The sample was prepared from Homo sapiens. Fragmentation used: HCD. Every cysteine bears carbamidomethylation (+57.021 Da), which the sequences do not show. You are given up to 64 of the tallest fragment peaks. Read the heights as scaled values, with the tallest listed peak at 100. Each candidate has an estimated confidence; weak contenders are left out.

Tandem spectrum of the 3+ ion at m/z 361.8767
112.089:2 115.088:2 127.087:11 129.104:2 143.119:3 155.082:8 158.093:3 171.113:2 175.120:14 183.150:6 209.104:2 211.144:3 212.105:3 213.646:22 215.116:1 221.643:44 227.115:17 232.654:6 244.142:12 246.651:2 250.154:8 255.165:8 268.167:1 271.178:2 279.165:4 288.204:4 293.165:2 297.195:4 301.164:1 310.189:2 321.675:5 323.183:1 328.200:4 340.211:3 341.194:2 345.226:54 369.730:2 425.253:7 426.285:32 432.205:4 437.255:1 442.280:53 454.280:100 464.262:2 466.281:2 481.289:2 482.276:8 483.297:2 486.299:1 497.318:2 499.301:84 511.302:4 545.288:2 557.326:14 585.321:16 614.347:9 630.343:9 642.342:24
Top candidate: SRPLMGPGIR
How sure: very high, 99%
Mods: none | Calculated monoisotopic mass: 1082.6019 Da | Error: +5.9 ppm | Explained intensity: 88% | From protein: ATP-sensitive inward rectifier potassium channel 10 (KCNJ10, P78508) | Residues whose order the peaks leave open: S1-R2
Identified fragments: 112.089 [immonium R-NH3]; 127.087 [int. GP-CO]; 143.119 [int. GI-CO]; 155.082 [int. GP]; 158.093 [y1-NH3]; 171.113 [int. GI]; 175.120 [y1]; 183.150 [int. PL-CO]; 211.144 [int. PL]; 212.105 [int. GPG]; 221.643 [y4^2]; 227.115 [b2-NH3]; 244.142 [b2]; 250.154 [y5^2]; 268.167 [int. PGI]; 271.178 [y2-NH3]; 288.204 [y2]; 293.165 [b5^2]; 321.675 [b6^2]; 323.183 [b3-H2O]; 328.200 [y3-NH3]; 341.194 [b3]; 345.226 [y3]; 425.253 [y4-NH3]; 426.285 [a4]; 437.255 [b4-NH3]; 442.280 [y4]; 454.280 [b4]; 482.276 [y5-NH3]; 499.301 [y5]; 557.326 [a5]; 585.321 [b5]; 614.347 [a6]; 630.343 [y6]; 642.342 [b6]